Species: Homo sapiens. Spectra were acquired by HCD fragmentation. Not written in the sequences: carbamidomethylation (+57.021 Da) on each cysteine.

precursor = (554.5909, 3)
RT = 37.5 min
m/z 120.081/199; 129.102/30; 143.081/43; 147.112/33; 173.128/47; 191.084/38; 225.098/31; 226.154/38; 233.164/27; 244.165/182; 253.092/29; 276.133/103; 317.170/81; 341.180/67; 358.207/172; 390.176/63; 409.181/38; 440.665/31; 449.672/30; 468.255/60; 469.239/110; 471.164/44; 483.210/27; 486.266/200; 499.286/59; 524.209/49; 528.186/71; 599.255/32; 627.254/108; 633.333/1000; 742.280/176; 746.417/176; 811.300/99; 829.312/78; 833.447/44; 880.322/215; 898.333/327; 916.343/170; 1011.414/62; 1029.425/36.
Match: SMDHGVDSSIFQNPK
ID confidence: very high, 99%
Other candidates: -
PTMs: none | Elemental formula: C70H108N20O25S | Monoisotopic mass: 1660.7515 Da | Mass error: -0.4 ppm | Share of listed intensity explained: 89% | Cleavages seen: 11 of 14 | Order not shown by the fragments: S1-H4
Peak labels: 633.333 [y5+]; 898.333 [b9-H2O+]; 486.266 [y4+]; 120.081 [immonium F]; 244.165 [y2+]; 742.280 [b7+]; 746.417 [y6+]; 358.207 [y3+]; 916.343 [b9+]; 469.239 [y4-NH3+]; 627.254 [b6+]; 276.133 [internal FQ]; 811.300 [b8-H2O+]; 317.170 [y5++]; 829.312 [b8+]; 528.186 [b5+]; 341.180 [y3-NH3+]; 390.176 [internal FQN]; 1011.414 [b10-H2O+]; 468.255 [y4-H2O+]; 471.164 [b4+]; 833.447 [y7+]; 191.084 [a2+]; 226.154 [y2-H2O+]; 409.181 [internal DHGV]; 1029.425 [b10+]; 147.112 [y1+]; 599.255 [a6+]; 225.098 [internal DH-CO]; 449.672 [b9-H2O++]; 129.102 [y1-H2O+]; 253.092 [internal DH]